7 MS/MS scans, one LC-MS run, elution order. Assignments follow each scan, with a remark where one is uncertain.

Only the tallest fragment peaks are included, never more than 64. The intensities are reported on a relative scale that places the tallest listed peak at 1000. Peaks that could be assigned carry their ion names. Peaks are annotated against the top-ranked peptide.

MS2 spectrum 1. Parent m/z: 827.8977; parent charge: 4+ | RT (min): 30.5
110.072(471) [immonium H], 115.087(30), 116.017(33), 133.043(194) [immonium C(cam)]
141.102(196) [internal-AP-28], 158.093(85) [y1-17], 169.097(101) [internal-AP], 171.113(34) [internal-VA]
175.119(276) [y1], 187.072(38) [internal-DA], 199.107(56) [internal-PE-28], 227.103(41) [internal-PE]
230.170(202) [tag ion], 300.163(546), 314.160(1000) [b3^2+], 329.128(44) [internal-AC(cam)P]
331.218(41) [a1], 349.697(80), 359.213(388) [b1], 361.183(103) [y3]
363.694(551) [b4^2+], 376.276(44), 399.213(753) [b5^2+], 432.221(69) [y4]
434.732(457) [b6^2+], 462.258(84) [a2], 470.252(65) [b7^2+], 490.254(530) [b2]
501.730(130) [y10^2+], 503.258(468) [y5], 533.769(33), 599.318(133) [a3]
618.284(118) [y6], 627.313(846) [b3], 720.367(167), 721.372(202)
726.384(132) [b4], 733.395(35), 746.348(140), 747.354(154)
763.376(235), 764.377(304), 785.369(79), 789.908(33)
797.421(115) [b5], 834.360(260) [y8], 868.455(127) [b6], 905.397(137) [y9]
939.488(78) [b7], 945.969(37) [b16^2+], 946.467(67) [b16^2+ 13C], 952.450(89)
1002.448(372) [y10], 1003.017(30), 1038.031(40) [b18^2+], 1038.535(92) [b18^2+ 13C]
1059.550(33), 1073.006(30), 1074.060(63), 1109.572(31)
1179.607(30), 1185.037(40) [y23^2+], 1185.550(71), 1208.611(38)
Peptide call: (tmt)-EMHVAAAPEANARPSEIAAC(cam)PASEDAAGER with an M+1 precursor
Conf.: 75%
Could also be: (tmt)-EMHVAAAPEAN(deam)ARPSEIAAC(cam)PASEDAAGER - 10%
Deamidation and a 13C precursor both add about 1 Da.
Protein match: Transforming, acidic coiled-coil containing protein 2 (Tacc2, E9Q8T1)

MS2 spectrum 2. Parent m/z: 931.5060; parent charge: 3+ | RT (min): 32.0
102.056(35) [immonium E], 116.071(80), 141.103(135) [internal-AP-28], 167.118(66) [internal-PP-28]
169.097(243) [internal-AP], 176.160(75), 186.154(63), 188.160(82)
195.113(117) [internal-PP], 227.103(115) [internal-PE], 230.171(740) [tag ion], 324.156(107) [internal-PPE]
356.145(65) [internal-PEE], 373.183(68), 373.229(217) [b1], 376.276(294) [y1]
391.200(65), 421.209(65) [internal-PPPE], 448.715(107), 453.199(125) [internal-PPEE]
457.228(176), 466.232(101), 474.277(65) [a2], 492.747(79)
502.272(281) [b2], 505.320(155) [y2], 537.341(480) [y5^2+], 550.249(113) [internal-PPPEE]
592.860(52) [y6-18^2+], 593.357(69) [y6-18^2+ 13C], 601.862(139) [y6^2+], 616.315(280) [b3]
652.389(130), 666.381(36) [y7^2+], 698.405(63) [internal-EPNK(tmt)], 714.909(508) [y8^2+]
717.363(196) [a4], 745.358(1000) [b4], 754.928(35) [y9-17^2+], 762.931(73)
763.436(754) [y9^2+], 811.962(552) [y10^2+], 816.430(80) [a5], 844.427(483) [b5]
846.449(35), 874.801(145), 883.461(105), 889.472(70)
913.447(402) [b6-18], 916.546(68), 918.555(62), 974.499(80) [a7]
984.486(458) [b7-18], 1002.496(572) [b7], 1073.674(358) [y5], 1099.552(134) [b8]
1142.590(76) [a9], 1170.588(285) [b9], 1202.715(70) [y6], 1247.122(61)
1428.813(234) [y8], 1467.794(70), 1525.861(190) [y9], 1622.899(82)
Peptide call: (tmt)-E(me)ENEVSAPAPPPEEPNK(tmt)EK(tmt)
Conf.: 90%
Could also be: none
Explained intensity: 85% | Protein match: Myosin-binding protein C, slow-type (Mybpc1, Q6P6L5) | Residues the ladder does not order: S6-A7, P15-K17

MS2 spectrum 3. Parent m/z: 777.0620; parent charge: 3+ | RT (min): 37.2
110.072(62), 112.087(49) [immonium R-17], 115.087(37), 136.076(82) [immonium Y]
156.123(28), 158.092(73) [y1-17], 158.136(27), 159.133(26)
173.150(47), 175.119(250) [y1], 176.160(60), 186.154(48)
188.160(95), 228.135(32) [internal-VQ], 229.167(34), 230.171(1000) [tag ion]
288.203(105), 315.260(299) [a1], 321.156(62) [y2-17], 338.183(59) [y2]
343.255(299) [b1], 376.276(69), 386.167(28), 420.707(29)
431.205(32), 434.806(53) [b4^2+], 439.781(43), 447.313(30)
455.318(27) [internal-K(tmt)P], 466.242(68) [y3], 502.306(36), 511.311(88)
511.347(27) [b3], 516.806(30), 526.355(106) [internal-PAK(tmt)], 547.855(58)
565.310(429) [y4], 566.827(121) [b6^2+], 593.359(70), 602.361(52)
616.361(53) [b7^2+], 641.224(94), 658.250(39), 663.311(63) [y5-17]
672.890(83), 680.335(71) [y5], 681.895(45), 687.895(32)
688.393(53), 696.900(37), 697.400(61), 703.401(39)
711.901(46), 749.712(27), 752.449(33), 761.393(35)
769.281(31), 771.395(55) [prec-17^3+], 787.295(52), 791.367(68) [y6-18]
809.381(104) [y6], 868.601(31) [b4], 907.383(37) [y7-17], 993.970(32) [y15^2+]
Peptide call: (tmt)-LPAK(tmt)PEVSSDEDVQYR and a calcium ion in place of two protons (+37.947 Da), position not fixed by the fragments
Conf.: 90%
Could also be: none
Protein match: Trifunctional enzyme subunit alpha, mitochondrial (Hadha, Q8BMS1)

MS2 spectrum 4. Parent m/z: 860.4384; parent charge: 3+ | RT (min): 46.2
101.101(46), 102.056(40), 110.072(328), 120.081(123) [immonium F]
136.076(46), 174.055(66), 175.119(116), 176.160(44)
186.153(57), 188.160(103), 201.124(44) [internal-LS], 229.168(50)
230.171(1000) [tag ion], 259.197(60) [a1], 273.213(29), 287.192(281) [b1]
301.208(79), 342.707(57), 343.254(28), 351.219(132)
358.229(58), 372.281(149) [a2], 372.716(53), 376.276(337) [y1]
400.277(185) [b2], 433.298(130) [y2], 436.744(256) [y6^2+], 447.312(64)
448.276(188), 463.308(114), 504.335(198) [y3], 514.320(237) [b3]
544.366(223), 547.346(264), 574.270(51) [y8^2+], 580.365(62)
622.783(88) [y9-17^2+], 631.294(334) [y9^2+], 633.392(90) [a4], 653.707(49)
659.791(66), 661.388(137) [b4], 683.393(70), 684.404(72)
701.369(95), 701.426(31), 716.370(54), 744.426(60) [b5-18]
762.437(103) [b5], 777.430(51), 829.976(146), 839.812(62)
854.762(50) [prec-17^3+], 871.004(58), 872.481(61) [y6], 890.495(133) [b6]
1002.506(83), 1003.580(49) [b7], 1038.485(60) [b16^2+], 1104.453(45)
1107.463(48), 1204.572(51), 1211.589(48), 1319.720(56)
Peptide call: (tmt)-GINFTQLSIDNC(cam)DRN(-nh3)DAGK(tmt)
Conf.: 70%
Could also be: none

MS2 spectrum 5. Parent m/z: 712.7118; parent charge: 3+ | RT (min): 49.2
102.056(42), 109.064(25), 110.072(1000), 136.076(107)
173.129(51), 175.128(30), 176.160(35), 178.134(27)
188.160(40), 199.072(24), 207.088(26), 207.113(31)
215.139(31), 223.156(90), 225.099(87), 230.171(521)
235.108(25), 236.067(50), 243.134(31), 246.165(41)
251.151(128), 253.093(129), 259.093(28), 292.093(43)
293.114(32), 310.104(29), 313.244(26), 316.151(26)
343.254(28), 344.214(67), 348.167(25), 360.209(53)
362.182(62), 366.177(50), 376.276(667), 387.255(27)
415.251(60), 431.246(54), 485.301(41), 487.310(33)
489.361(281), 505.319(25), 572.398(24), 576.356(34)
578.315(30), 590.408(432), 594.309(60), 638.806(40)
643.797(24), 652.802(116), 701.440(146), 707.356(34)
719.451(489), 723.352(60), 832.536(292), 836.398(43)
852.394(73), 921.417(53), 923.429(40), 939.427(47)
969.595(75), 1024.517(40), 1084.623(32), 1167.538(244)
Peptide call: none found

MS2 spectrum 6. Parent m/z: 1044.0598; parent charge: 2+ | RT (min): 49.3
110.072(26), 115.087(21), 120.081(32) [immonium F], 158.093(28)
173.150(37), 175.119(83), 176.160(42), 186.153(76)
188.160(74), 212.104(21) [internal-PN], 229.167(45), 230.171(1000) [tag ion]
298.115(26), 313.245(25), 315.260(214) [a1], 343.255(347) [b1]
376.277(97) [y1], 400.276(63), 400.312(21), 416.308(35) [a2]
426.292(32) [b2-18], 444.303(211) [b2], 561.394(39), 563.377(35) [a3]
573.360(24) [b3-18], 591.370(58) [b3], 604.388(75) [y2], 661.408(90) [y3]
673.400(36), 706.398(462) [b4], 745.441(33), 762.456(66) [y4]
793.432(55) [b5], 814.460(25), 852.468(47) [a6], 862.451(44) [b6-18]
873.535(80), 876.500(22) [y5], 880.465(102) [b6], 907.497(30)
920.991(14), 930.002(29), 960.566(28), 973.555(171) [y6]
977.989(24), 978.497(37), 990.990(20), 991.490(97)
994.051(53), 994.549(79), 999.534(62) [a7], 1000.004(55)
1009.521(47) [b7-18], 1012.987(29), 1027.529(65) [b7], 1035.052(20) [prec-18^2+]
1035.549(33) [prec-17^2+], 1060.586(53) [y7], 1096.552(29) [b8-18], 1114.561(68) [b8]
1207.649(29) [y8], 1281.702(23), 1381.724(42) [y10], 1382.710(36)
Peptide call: (tmt)-LTFDSSFSPNTGK(succ)K(tmt)
Conf.: 90%
Could also be: none
Explained intensity: 73% | Protein match: Non-selective voltage-gated ion channel VDAC1 (Vdac1, Q60932) | Residues the ladder does not order: none

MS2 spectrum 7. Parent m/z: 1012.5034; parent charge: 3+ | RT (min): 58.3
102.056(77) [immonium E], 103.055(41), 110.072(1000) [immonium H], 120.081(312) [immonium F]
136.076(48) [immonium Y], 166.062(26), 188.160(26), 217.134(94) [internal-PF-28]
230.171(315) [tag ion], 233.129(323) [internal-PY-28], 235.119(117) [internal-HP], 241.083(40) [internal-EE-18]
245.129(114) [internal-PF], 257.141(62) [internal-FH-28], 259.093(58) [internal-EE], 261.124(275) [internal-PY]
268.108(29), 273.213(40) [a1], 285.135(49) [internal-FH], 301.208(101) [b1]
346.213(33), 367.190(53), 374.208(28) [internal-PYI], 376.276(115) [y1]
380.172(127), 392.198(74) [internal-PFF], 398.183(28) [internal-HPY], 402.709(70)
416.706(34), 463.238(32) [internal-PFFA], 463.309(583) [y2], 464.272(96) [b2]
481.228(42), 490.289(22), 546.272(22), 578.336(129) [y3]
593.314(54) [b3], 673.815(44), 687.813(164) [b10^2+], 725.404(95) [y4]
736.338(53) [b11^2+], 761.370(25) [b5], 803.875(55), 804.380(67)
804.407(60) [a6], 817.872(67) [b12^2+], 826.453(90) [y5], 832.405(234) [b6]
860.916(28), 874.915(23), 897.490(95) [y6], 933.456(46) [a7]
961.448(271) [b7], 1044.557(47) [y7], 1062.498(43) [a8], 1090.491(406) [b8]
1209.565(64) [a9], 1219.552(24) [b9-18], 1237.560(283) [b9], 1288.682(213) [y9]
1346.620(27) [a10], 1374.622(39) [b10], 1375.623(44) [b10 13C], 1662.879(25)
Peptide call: (tmt)-AYED(-h2o)AAEEFHPYIPFFATFDSK(tmt)
Conf.: 85%
Could also be: none
Explained intensity: 90% | Protein match: Calsequestrin-1 (Casq1, O09165) | Residues the ladder does not order: D4-A5, P14-F15

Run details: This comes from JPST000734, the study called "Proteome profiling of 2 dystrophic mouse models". Sampled organism(s): Mus musculus. Sample details: strain: C57BL/6 background; material: tibialis anterior muscle; health: mixed: healthy and Duchenne muscular dystrophy models; time: 80 weeks of age; multiplexed genotypes: wild type, mdx, mdx52 (3 mice each); fraction: IEF fraction 40. Proteins were subjected to digestion with trypsin. How were the spectra acquired? On Q Exactive, using HCD.